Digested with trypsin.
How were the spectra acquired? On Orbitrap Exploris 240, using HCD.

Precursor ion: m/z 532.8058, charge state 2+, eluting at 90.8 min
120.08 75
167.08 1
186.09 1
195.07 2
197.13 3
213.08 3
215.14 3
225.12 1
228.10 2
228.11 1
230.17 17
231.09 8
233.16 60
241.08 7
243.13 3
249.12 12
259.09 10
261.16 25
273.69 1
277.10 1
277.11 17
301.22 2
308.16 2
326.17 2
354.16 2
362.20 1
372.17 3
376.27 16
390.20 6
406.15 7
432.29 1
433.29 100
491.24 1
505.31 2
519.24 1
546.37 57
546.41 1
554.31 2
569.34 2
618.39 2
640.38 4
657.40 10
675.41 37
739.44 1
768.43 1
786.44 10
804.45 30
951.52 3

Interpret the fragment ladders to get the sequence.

For precursor m/z 532.8058 and charge 2+: neutral mass 1063.597 Da.

y ions, from the C-terminus, starting at water plus a proton (19.018):
y1 376.27: +357.25 = K(+229.16)
y2 433.29: +57.02 = G
y3 546.37: +113.08 = L/I
y4 675.41: +129.04 = E
y5 804.45: +129.04 = E
y6 951.52: +147.07 = F
Mass difference, last y ion to MH+: 113.08 = L/I

b ladder as read from the N-terminus, with a proton (1.007) as the base:
b2 261.16: +260.15 = possibly F + L/I
b3 390.20: +129.04 = E
b4 519.24: +129.04 = E
Gap from the last b ion to MH+ - H2O: 527.35 = a gap, left open

It matches LFEELGK(+229.16), which is 1063.612 Da by calculation. The ladders do not distinguish L from I.

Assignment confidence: secure, 99%
Marked peaks:
| m/z | ion |
|---|---|
| 120.08 | F immonium |
| 215.14 | internal EL-CO |
| 225.12 | internal EL-H2O |
| 230.17 | cleaved tag |
| 231.09 | internal EE-CO |
| 233.16 | a2 |
| 241.08 | internal EE-H2O |
| 243.13 | internal EL |
| 249.12 | internal FE-CO |
| 259.09 | internal EE |
| 261.16 | b2 |
| 277.11 | internal FE |
| 354.16 | internal EEL-H2O |
| 362.20 | a3 |
| 372.17 | internal EEL |
| 376.27 | y1 |
| 390.20 | b3 |
| 406.15 | internal FEE |
| 433.29 | y2 |
| 491.24 | a4 |
| 519.24 | b4 |
| 546.37 | y3 |
| 657.40 | y4-H2O |
| 675.41 | y4 |
| 786.44 | y5-H2O |
| 804.45 | y5 |
| 951.52 | y6 |